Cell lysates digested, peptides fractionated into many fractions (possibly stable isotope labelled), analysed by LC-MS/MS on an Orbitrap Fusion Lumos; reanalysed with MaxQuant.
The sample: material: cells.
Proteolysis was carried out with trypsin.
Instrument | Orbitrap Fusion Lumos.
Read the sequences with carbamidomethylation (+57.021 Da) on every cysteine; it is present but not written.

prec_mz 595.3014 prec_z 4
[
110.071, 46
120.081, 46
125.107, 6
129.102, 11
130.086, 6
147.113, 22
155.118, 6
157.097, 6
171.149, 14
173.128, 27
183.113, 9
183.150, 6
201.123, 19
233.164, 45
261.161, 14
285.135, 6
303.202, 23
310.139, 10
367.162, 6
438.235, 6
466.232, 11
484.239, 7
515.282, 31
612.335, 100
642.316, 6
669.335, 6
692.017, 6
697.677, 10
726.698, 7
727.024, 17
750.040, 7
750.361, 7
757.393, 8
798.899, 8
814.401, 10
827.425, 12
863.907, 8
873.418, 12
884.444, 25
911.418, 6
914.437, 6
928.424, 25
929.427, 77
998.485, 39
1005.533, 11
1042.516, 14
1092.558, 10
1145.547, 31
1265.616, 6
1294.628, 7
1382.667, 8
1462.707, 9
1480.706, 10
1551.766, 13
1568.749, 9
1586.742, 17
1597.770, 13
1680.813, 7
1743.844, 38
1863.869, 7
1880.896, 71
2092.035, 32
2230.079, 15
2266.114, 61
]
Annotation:
  147.113 y1 +K
  303.202 y3 +GV
  515.282 y5 +PD
  612.335 y6 +P
  827.425 y9 +AGS
  884.444 y10 +G
  998.485 y11 +N
  1145.547 y12 +F
  1743.844 y17
  1880.896 y18 +H
  697.677 y20+++ +PL
  726.698 y21+++ +S
  201.123 b2 +LS
  1551.766 b14
  129.102 y1-H2O
  130.086 y1-NH3
  863.907 y17-NH3++
  1863.869 y18-NH3
  183.113 b2-H2O
  173.128 a2
  157.097 int(GV)
  285.135 int(HF)
  310.139 int(PPD)
  367.162 int(PPDG)
  466.232 int(PPDGV)
  110.071 immonium H
  120.081 immonium F
Match: LSSPLHFVNTHFNGAGSPPDGVK (high)
Chemical formula: C107H160N30O32; Calculated monoisotopic mass: 2377.1815 Da; Precursor mass error: -2.1 ppm; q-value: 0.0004